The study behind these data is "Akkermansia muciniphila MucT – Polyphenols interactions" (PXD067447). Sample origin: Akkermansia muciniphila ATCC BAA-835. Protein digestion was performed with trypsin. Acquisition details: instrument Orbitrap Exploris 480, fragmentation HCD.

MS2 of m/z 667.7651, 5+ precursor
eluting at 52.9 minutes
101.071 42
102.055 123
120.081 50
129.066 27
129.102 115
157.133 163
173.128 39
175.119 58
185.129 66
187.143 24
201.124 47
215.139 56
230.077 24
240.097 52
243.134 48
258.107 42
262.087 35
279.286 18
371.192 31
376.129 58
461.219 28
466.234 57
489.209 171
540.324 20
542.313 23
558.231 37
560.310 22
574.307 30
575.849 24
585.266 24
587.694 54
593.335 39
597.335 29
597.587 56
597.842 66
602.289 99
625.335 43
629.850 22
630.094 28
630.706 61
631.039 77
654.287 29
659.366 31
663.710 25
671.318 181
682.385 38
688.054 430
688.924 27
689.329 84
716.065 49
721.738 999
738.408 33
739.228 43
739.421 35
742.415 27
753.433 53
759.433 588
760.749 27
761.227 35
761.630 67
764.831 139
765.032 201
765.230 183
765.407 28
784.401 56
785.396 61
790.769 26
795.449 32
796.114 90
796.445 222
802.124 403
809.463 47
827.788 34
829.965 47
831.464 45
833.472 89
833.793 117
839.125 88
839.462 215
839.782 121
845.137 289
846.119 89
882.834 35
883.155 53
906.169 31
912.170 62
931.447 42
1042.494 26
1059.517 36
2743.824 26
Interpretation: M(+15.99)NNLLSIEQLTGDEIRDLLALGHRLKAER (99%)
Elemental formula: C142H244N44O46S
Explained intensity: 60%
Bonds covered: 16 of 28
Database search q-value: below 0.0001
Protein: Ornithine carbamoyltransferase (arcB, B2UML6)
Position in protein: 1-29
Measured neutral mass: 3333.789 Da
Residues the ladder does not order: M1-N2, G12-D13, I15-D17, L21-E28
Explained peaks:
ion	m/z
y(1)	175.119
y(9)²⁺	540.324
y(10)²⁺	575.849
y(12)²⁺	688.924
y(15)³⁺	587.694
y(16)³⁺	630.706
y(18)³⁺	688.054
y(19)³⁺	721.738
y(20)³⁺	759.433
y(21)³⁺	802.124
y(22)³⁺	845.137
y(23)³⁺	882.834
b(2)	262.087
b(3)	376.129
b(4)	489.209
b(5)	602.289
b(6)	689.329
b(8)	931.447
b(9)	1059.517
b(5)-NH3	585.266
b(6)-CH4SO	625.335
b(6)-H2O	671.318
b(7)-H2O	784.401
b(7)-NH3	785.396
b(9)-NH3	1042.494
a(4)	461.219
int(LA-CO)	157.133
int(LS-CO)	173.128
int(LA)	185.129
int(LT-CO)	187.143
int(LS)	201.124
int(LT)	215.139
int(EQ-H2O)	240.097
int(IE)	243.134
int(EQ)	258.107
int(IEQ)	371.192
immonium Q	101.071
immonium E	102.055
y(16)³⁺ 13C	631.039